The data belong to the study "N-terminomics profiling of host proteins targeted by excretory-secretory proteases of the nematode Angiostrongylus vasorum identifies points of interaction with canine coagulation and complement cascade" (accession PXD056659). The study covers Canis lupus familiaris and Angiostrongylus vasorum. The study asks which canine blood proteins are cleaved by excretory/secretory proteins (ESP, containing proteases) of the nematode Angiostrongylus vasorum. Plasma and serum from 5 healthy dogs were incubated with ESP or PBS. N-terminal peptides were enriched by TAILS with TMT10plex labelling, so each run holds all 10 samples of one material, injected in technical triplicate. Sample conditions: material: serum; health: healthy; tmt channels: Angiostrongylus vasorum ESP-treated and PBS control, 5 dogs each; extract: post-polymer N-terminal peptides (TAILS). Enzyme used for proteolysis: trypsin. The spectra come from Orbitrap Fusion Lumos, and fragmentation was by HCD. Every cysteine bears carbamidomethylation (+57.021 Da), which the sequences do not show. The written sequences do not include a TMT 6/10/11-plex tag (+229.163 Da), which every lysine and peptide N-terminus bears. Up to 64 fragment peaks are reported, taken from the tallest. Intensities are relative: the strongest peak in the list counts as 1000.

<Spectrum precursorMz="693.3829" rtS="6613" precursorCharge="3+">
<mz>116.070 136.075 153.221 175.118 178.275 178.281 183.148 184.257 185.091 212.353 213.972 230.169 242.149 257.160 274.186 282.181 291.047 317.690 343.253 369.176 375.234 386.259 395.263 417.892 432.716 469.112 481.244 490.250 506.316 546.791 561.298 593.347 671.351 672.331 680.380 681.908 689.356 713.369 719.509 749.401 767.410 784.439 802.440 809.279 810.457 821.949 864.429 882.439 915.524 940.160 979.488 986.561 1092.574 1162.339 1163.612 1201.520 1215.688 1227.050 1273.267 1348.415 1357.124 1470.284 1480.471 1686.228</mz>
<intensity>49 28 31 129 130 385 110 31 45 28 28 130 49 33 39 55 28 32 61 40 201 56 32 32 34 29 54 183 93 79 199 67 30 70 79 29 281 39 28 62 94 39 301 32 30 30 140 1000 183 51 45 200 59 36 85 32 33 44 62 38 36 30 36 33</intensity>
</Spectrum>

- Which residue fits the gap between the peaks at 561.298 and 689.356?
  The separation is 128.058, consistent with glutamine (Q) at residue mass 128.059.

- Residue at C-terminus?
  Residue: arginine (R).

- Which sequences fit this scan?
  LYSSSDPLALLQADTVR [firm]

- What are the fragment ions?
  175.118 [y1] | 274.186 [y2] | 375.234 [y3] | 561.298 [y5] | 689.356 [y6] | 802.440 [y7] | 915.524 [y8] | 986.561 [y9] | 343.253 [b1] | 506.316 [b2] | 593.347 [b3] | 680.380 [b4] | 767.410 [b5] | 882.439 [b6] | 979.488 [b7] | 1092.574 [b8] | 1163.612 [b9] | 257.160 [y2-NH3] | 671.351 [y6-H2O] | 672.331 [y6-NH3] | 749.401 [b5-H2O] | 864.429 [b6-H2O] | 242.149 [int(LQ)] | 282.181 [int(PLA)] | 395.263 [int(PLAL)] | 136.075 [imm. Y] | 230.169 [cleaved tag]

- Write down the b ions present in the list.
  b1, b2, b3, b4, b5, b6, b7, b8 and b9.

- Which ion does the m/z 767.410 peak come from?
  m/z 767.410 represents b5, namely the first 5 residues (LYSSS), charge 1+.

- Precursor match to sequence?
  A theoretical m/z of 693.3826 puts the error at +0.5 ppm.

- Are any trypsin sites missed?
  Count: 0.